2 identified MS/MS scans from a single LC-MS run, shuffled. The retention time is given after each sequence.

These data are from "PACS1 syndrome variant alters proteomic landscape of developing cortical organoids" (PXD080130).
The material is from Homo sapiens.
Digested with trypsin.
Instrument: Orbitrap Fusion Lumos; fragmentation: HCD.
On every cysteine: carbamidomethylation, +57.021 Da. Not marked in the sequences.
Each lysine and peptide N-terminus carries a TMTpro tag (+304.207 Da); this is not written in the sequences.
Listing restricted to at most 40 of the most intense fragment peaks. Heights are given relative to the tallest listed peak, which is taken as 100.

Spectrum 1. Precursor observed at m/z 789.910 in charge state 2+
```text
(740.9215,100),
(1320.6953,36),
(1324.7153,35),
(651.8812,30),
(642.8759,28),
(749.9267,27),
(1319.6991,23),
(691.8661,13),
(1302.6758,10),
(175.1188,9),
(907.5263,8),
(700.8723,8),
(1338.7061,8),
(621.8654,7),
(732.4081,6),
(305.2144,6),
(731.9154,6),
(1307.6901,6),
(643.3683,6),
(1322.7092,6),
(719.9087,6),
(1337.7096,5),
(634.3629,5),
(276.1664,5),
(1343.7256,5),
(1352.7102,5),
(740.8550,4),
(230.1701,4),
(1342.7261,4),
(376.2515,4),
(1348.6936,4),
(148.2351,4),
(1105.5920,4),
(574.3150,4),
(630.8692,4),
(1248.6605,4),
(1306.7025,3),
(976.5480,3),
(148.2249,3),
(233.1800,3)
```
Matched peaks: 175.12: y(1) +R, 907.53: y(6), 376.25: b(1) +A, 976.55: y(7)-98, 1105.59: y(8)-98, 574.32: b(3)-98, 1306.70: b(8)-98, 740.92: precursor-98^2, 305.21: whole tag
Suggested sequence: AES(+79.97)GGKGER
Estimated confidence: 99%
RT (min): 23.4

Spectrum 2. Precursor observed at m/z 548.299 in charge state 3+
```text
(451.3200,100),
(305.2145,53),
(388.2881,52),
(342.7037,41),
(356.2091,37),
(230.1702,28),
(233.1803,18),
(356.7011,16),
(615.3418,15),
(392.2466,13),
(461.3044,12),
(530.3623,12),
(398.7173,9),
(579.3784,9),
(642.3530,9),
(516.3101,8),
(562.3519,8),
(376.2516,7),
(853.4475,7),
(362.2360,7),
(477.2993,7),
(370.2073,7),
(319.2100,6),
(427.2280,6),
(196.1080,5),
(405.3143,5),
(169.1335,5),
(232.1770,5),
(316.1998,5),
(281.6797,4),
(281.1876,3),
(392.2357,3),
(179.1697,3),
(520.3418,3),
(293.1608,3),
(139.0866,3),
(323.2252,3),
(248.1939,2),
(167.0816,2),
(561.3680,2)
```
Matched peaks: 451.32: y(1) +K, 579.38: y(2) +Q, 362.24: b(1) +G, 516.31: b(3) +PG, 561.37: y(2)-18, 562.35: y(2)-17, 281.68: y(2)-17^2, 642.35: b(5)-98, 853.45: b(8)-98, 305.21: whole tag
Suggested sequence: GPGGS(+79.97)PGGLQK
Estimated confidence: 99%
RT (min): 68.6